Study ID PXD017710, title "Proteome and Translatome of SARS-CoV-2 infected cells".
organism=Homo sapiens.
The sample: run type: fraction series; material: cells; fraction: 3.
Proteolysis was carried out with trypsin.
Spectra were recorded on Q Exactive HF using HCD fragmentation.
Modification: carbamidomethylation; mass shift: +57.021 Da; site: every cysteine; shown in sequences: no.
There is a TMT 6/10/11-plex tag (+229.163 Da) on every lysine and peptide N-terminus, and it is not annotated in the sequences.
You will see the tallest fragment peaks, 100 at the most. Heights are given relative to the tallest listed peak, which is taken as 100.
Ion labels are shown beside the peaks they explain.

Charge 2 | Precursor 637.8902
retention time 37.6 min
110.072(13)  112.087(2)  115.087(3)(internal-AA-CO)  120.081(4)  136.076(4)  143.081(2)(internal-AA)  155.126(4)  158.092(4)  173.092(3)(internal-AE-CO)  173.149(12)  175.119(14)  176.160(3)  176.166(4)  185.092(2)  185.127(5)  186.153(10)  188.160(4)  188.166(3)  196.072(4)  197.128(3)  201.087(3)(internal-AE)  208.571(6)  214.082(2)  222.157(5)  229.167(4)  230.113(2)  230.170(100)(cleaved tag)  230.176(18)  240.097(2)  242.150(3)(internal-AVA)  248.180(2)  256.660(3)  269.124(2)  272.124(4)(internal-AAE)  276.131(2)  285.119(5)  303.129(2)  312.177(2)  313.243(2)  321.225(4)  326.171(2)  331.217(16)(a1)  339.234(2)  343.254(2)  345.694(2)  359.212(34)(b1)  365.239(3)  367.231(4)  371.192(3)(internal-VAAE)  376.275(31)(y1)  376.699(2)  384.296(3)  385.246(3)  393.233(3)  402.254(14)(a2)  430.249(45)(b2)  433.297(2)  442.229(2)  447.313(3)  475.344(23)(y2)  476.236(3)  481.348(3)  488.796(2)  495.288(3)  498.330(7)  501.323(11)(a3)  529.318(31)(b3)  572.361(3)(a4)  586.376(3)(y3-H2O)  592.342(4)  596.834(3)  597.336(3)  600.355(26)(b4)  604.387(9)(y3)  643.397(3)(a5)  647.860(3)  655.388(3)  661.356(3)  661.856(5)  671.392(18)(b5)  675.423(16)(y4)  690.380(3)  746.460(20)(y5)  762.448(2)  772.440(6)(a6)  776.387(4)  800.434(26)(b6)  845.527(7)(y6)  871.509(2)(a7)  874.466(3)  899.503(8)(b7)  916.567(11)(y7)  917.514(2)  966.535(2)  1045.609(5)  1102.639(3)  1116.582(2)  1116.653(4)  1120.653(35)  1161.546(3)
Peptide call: EAVAAEVK
Assignment confidence: confident
Modified residues: only the fixed ones
Elemental formula: C51[13C]8H101N11[15N]2O17
Theoretical neutral mass: 1273.7647 Da
Bonds covered: 7 of 7
Source protein: High mobility group nucleosome-binding domain-containing protein 5 (HMGN5, P82970)
Organism: Homo sapiens